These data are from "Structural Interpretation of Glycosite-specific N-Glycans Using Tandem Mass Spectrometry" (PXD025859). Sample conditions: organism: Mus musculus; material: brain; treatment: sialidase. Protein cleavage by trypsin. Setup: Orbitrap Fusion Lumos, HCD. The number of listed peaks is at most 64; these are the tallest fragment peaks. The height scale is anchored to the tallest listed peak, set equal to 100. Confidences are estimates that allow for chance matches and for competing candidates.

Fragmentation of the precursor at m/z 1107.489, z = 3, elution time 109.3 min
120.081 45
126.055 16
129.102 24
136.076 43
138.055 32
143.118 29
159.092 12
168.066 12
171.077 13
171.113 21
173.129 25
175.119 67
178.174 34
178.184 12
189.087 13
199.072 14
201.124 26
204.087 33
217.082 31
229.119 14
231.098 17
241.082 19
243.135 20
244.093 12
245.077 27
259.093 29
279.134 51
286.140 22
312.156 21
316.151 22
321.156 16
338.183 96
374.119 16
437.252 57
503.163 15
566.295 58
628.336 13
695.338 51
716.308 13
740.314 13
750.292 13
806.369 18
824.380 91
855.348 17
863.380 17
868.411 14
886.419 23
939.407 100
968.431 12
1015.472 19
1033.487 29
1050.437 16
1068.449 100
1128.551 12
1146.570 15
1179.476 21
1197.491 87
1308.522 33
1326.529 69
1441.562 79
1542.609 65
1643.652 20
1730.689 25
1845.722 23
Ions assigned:
m/z 175.119: y1
m/z 338.183: y2
m/z 437.252: y3
m/z 566.295: y4
m/z 695.338: y5
m/z 824.380: y6
m/z 939.407: y7
m/z 1068.449: y8
m/z 1197.491: y9
m/z 1326.529: y10
m/z 1441.562: y11
m/z 1542.609: y12
m/z 1643.652: y13
m/z 1730.689: y14
m/z 1845.722: y15
m/z 171.113: b2
m/z 628.336: b7
m/z 886.419: b9
m/z 1033.487: b10
m/z 1146.570: b11
m/z 321.156: y2-NH3
m/z 806.369: y6-H2O
m/z 1050.437: y8-H2O
m/z 1179.476: y9-H2O
m/z 1308.522: y10-H2O
m/z 868.411: b9-H2O
m/z 1015.472: b10-H2O
m/z 1128.551: b11-H2O
m/z 143.118: a2
m/z 171.077: int. ST-H2O
m/z 173.129: int. SL-CO
m/z 189.087: int. ST
m/z 199.072: int. ES-H2O
m/z 201.124: int. SL
m/z 217.082: int. ES
m/z 229.119: int. LD
m/z 231.098: int. TE
m/z 241.082: int. EE-H2O
m/z 243.135: int. IE
m/z 244.093: int. GDA
m/z 245.077: int. DE
m/z 259.093: int. EE
m/z 286.140: int. LGD
m/z 316.151: int. SLD
m/z 374.119: int. DEE
m/z 503.163: int. DEEE
m/z 120.081: imm. F
m/z 136.076: imm. Y
Suggested sequence: GLLGDATEEFIESLDSTTDEEEDEEEVYR
How sure: 99%
Modified residues: none | Formula: C139H210N32O62 | Calculated monoisotopic mass: 3319.4263 Da | Intensity explained: 84% | Protein's organism: Mus musculus | Precursor neutral mass: 3319.445 Da | Residues whose order the peaks leave open: G1-L2, L3-T7, E12-L14